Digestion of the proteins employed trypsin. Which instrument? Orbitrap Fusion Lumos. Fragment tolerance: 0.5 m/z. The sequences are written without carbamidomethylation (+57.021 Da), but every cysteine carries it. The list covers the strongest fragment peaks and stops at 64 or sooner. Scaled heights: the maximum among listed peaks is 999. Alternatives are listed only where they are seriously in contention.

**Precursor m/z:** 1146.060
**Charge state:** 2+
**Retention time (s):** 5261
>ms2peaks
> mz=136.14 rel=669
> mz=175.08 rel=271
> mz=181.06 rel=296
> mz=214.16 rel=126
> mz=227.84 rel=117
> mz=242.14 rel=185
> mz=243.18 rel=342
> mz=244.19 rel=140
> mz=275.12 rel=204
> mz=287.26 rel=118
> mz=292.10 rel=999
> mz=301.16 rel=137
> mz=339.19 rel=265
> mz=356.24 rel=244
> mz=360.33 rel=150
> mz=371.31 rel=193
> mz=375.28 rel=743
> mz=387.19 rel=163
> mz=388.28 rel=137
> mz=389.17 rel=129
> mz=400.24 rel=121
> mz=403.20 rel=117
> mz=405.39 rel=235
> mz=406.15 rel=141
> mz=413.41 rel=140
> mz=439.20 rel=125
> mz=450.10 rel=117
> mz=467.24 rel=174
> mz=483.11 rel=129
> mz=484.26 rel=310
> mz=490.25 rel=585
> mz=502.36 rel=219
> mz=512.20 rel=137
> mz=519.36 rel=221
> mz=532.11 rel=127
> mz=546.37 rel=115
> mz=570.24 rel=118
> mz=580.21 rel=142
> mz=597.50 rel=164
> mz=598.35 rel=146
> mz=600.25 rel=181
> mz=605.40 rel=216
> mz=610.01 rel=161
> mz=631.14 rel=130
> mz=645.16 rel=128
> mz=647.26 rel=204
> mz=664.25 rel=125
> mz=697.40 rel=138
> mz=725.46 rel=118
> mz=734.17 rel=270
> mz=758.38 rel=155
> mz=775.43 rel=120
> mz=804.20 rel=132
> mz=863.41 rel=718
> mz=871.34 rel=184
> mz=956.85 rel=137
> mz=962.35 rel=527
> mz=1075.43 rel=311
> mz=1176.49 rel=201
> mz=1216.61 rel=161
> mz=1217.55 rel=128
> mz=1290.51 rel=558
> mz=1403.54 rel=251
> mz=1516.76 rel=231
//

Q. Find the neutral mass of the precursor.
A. Taking the proton mass 1.00728 off the m/z and then multiplying by 2 gives 2290.105 Da.

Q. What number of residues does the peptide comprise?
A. 19 residues in total.

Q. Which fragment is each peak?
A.
m/z 292.10: b2
m/z 375.28: y3
m/z 863.41: y7
m/z 490.25: y4
m/z 1290.51: y11
m/z 962.35: y8
m/z 1075.43: y9
m/z 175.08: y1
m/z 734.17: y6
m/z 1403.54: y12
m/z 1516.76: y13
m/z 519.36: b4
m/z 275.12: b2-17
m/z 647.26: b5
m/z 1176.49: y10
m/z 871.34: b7-17
m/z 387.19: b3-18
m/z 1216.61: b10
m/z 758.38: b6-17
m/z 1217.55: b10 iso1
m/z 775.43: b6

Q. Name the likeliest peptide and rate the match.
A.
1) YQLNQQLLNTLVEEDDAER (99%)

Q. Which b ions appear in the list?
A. b2, b4, b5, b6 and b10.

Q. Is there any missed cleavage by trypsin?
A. No, none.